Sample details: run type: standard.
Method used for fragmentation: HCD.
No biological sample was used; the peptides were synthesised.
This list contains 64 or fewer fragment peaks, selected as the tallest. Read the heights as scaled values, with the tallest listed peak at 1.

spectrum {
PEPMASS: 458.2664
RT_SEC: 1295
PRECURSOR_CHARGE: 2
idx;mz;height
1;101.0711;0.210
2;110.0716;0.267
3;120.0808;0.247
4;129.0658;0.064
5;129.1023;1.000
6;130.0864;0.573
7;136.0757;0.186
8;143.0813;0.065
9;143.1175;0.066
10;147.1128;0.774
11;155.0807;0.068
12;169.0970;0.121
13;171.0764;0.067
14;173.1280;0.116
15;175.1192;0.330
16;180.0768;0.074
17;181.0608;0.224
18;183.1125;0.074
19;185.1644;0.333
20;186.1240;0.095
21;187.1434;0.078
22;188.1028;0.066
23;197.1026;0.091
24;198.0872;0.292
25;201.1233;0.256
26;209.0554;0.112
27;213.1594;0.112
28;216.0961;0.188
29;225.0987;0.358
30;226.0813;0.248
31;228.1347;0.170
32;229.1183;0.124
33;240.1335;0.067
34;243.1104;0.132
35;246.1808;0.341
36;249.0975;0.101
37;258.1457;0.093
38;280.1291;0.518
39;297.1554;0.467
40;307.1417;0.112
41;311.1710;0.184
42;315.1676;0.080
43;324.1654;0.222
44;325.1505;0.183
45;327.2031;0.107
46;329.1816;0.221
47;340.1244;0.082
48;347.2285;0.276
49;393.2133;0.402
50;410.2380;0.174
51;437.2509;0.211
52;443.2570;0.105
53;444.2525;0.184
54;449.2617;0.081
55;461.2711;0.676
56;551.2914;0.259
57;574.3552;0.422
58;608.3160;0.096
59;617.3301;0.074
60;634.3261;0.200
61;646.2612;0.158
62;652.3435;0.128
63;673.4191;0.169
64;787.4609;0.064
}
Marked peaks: 129.1023 = y1-H2O | 147.1128 = y1 | 461.2711 = y4 | 130.0864 = y1-NH3 | 297.1554 = NTV-H2O internal | 574.3552 = y5 | 225.0987 = b2-H2O | 246.1808 = y2 | 185.1644 = VI-CO internal | 198.0872 = NT-H2O internal | 347.2285 = y3 | 551.2914 = b5-H2O | 201.1233 = TV internal | 226.0813 = b2-NH3 | 324.1654 = b3-H2O | 329.1816 = INT internal | 437.2509 = b4-H2O | 101.0711 = a1 | 216.0961 = NT internal | 311.1710 = INT-H2O internal | 325.1505 = b3-NH3 | 228.1347 = IN internal | 673.4191 = y6 | 243.1104 = b2 | 652.3435 = b6-H2O | 173.1280 = TV-CO internal | 213.1594 = VI internal | 327.2031 = NVI internal | 443.2570 = y4-H2O | 449.2617 = precursor-H2O^2 | 315.1676 = NTV internal | 183.1125 = TV-H2O internal | 188.1028 = NT-CO internal | 787.4609 = y7
Candidate sequences:
1. QNVINTVK | almost certain
Mods: none
Formula: C39H70N12O13
Calculated monoisotopic mass: 914.5185 Da